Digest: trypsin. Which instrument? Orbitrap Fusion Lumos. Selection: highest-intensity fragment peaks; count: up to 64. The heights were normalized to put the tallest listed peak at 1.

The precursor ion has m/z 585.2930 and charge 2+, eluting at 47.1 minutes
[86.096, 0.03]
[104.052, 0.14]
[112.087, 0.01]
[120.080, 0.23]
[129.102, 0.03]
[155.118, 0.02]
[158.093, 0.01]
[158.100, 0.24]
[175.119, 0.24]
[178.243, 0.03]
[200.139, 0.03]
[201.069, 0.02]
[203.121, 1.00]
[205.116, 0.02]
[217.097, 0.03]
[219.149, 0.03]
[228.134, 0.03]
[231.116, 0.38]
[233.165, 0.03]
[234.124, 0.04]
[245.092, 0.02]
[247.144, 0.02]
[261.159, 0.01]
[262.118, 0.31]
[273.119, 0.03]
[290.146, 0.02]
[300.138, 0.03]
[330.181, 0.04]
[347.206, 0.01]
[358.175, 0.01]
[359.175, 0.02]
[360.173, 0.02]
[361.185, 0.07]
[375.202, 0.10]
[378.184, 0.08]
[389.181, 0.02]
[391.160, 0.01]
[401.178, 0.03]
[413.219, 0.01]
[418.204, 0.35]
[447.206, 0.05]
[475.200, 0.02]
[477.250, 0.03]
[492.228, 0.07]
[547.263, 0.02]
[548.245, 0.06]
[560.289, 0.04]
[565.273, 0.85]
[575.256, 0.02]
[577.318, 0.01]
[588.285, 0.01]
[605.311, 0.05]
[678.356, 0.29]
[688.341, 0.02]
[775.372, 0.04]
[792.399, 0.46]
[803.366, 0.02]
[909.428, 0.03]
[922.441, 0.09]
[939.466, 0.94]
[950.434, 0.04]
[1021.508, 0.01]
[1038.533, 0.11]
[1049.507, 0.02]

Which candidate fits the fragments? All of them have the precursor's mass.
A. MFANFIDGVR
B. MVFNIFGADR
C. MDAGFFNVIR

The answer is MVFNIFGADR, option B. A count of matched b and y ions gives 2 for A, 13 for B and 2 for C.

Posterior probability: 0.99
Annotation:
- imm L/I, 86.096
- imm M, 104.052
- imm R-17, 112.087
- imm F, 120.080
- y1-17, 158.093
- y1, 175.119
- internal NI-28, 200.139
- a2, 203.121
- internal VF-28, 219.149
- internal NI, 228.134
- b2, 231.116
- internal IF-28, 233.165
- internal FN-28, 234.124
- internal VF, 247.144
- internal IF, 261.159
- internal FN, 262.118
- y2-17, 273.119
- y2, 290.146
- b3-18, 360.173
- y3, 361.185
- internal FNI, 375.202
- b3, 378.184
- internal FGAD, 391.160
- y4-17, 401.178
- y4, 418.204
- b4-17, 475.200
- b4, 492.228
- y5-18, 547.263
- y5-17, 548.245
- y5, 565.273
- a5, 577.318
- b5-17, 588.285
- b5, 605.311
- y6, 678.356
- y7-17, 775.372
- y7, 792.399
- y8-17, 922.441
- y8, 939.466
- y9-17, 1021.508
- y9, 1038.533